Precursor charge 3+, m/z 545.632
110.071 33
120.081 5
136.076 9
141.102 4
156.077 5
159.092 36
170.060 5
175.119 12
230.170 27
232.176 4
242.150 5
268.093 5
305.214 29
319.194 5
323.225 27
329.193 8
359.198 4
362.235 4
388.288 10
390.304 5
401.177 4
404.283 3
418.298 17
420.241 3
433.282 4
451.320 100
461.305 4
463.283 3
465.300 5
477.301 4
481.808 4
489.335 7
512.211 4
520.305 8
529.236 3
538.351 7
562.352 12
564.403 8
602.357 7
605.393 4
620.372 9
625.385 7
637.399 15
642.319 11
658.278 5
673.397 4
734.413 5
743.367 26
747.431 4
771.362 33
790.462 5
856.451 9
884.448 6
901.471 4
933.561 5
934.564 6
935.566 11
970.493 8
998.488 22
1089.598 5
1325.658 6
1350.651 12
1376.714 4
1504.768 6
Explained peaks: 451.320 [y1], 637.399 [y2], 242.150 [b2], 642.319 [b5], 771.362 [b6], 884.448 [b7], 998.488 [b8], 620.372 [y2-NH3], 734.413 [y3-NH3], 1376.714 [y8-NH3], 1504.768 [y9-NH3], 743.367 [a6], 856.451 [a7], 970.493 [a8], 401.177 [internal ERD], 529.236 [internal QERD], 159.092 [imm W], 305.214 [cleaved tag]
Rank 1: IQERDELNWK(tmtpro)
How sure: 99%
Molecular formula: C66[13C]7H116N18[15N]2O22
Theoretical neutral mass: 1633.8749 Da
Cleavages seen: 6 of 9
Measured neutral mass: 1633.874 Da

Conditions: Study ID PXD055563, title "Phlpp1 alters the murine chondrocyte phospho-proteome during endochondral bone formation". Material from Mus musculus was analysed. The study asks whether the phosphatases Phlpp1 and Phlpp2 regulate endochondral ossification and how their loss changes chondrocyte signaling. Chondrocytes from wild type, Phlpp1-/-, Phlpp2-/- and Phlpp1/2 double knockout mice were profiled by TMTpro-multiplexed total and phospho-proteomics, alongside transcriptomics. The sample: material: chondrocytes; extract: total protein (unenriched); fraction: 05. Digestion of the proteins employed trypsin. The data come from Orbitrap Fusion Lumos.